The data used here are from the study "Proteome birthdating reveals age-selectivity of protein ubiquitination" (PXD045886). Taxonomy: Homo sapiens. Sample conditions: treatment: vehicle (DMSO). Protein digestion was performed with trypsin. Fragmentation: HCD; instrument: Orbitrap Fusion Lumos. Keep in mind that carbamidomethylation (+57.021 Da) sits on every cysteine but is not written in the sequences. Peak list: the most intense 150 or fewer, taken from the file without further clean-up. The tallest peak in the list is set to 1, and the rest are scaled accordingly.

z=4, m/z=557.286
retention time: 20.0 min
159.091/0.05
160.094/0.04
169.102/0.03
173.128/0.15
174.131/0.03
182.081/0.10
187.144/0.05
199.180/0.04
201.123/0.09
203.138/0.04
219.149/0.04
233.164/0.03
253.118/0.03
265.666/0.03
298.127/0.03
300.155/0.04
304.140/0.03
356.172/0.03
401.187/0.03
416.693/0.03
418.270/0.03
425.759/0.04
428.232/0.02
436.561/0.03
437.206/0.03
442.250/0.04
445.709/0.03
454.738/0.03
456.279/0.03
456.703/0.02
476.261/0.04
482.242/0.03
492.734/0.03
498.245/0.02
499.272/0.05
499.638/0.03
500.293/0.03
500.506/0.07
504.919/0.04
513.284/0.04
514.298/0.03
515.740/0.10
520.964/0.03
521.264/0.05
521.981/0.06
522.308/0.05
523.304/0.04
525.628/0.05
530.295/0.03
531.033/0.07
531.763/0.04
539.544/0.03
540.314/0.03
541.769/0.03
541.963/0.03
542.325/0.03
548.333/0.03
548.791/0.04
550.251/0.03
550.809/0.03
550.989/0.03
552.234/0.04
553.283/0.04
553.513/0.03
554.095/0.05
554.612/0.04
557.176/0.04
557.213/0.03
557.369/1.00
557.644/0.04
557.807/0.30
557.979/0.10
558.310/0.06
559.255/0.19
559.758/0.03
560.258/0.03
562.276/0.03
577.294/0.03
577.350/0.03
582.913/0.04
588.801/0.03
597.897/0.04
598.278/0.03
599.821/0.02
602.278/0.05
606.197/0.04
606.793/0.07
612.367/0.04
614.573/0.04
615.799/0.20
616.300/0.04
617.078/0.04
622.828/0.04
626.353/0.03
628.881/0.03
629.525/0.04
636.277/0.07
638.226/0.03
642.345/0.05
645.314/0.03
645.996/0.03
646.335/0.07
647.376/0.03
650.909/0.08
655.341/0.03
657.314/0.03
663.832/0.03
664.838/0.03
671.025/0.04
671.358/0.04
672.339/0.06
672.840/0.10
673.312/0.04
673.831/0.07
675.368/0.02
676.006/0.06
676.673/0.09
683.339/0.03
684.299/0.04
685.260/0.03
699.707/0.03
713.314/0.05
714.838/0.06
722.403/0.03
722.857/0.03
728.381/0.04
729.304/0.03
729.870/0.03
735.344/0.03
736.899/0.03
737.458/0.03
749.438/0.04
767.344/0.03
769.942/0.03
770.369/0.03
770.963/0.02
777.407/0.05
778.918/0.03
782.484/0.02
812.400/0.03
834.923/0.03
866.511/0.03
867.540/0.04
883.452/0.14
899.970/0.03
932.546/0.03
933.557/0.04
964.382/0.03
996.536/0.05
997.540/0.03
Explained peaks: 636.277 [y6+], 735.344 [y7+], 515.740 [y10++], 559.255 [y11++], 615.799 [y12++], 672.339 [y13++], 777.407 [y15++], 834.923 [y16++], 676.006 [y18+++], 201.123 [b2+], 673.312 [b5+], 770.369 [b6+], 883.452 [b7+], 996.536 [b8+], 550.251 [y11-H2O++], 606.793 [y12-H2O++], 663.832 [y13-NH3++], 173.128 [a2+], 174.131 [a2+ isotope], 559.758 [y11++ isotope], 560.258 [y11++ 2nd isotope], 616.300 [y12++ isotope], 997.540 [b8+ isotope]
Best candidate: SLDK(+114.04)DPLLLSGTHVMEGSGR, 99%
Modifications: a diglycine remnant of ubiquitin on K4; Elemental formula: C93H156N28O33S; Calculated monoisotopic mass: 2225.1110 Da; Explained intensity: 21%; Cleavages seen: 10 of 19; Observed mass: 2225.115 Da; Order taken from the database: S1-L2, D3-K4, G11-H13, M15-R20